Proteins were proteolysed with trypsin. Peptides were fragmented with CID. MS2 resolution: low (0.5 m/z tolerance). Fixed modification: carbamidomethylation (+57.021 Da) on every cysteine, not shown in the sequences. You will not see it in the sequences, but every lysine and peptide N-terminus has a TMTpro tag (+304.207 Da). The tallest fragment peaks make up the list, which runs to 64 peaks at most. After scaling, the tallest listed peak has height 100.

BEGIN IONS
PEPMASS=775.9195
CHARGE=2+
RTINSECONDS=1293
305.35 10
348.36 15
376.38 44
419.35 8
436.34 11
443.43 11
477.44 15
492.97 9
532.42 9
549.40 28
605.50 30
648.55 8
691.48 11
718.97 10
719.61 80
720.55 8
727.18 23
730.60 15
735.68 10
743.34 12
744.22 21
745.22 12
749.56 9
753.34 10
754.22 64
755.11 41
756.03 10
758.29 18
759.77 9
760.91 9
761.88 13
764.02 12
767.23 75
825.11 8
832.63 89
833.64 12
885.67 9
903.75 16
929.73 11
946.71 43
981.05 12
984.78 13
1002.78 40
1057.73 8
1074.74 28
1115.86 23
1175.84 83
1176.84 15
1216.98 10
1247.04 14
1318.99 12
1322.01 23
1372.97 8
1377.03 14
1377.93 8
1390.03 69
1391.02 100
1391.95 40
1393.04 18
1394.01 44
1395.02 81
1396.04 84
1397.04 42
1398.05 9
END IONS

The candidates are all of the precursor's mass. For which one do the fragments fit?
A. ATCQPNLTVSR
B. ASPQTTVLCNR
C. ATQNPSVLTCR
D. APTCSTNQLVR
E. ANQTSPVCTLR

Result: C, ATQNPSVLTCR. Matched b and y fragment ions: 5 for A, 3 for B, 17 for C, 4 for D and 10 for E.

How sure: confident
Fragment assignments: 832.63 y(7) | 1175.84 y(10) | 719.61 b(4) | 767.23 prec-H2O^2+ | 376.38 b(1) | 946.71 y(8) | 1002.78 b(7) | 605.50 b(3) | 1074.74 y(9) | 549.40 y(4) | 1115.86 b(8) | 903.75 b(6) | 477.44 b(2) | 1176.84 y(10) isotope | 348.36 a(1) | 1377.03 b(10) | 984.78 b(7)-H2O | 833.64 y(7) isotope | 436.34 y(3) | 1216.98 b(9) | 735.68 y(6) | 885.67 b(6)-H2O | 532.42 y(4)-NH3 | 1377.93 b(10) isotope | 419.35 y(3)-NH3 | 1057.73 y(9)-NH3 | 648.55 y(5) | 720.55 b(4) isotope